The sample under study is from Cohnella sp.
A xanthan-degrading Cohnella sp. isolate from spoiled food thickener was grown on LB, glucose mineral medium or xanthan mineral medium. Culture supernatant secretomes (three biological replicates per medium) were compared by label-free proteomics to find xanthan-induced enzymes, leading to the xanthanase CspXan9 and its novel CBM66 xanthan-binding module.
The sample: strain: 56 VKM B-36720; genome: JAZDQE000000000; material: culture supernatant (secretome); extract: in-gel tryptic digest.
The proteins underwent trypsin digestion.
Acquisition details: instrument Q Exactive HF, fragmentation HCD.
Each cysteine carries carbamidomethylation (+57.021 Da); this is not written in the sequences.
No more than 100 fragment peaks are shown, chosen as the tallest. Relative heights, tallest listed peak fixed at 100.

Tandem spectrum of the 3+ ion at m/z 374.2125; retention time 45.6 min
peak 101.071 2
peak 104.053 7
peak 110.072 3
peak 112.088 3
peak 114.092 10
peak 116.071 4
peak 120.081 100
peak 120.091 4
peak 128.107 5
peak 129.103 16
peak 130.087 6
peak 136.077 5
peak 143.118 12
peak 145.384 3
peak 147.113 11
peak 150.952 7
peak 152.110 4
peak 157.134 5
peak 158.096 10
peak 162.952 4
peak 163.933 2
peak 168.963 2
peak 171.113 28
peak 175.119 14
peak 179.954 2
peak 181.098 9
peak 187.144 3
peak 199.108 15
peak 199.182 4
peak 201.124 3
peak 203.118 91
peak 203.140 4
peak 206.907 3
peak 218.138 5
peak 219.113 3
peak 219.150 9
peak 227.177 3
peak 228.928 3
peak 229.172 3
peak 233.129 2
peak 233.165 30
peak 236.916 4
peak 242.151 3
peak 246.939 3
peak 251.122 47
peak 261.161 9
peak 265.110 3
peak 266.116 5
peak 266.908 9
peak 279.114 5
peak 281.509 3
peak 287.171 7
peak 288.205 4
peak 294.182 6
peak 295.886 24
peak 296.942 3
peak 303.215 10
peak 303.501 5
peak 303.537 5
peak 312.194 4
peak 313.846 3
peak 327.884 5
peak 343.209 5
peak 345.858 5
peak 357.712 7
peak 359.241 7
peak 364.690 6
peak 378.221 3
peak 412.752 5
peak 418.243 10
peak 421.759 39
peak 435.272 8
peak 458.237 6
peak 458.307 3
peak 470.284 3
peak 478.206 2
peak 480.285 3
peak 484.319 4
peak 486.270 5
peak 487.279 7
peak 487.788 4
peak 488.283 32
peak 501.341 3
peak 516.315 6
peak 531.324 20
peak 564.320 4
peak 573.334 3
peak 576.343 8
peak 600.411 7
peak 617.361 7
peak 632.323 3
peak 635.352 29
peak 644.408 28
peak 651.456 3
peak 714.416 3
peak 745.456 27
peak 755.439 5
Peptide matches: {"FMPTLLDRK": "firm, 99%"}
Chemical formula: C51H85N13O13S; Theoretical neutral mass: 1119.6111 Da; Precursor mass error: +4.1 ppm; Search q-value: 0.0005
Peak identities:
- 104.053: imm(M)
- 112.088: imm(R-17)
- 120.081: imm(F)
- 129.103: y1-18
- 130.087: y1-17
- 147.113: y1
- 152.110: y2^2
- 251.122: a2
- 279.114: b2
- 281.509: y7^3
- 294.182: internal PTL-18
- 303.215: y2
- 312.194: internal PTL
- 412.752: y7-18^2
- 418.243: y3
- 421.759: y7^2
- 487.279: y8^2
- 531.324: y4
- 644.408: y5
- 745.456: y6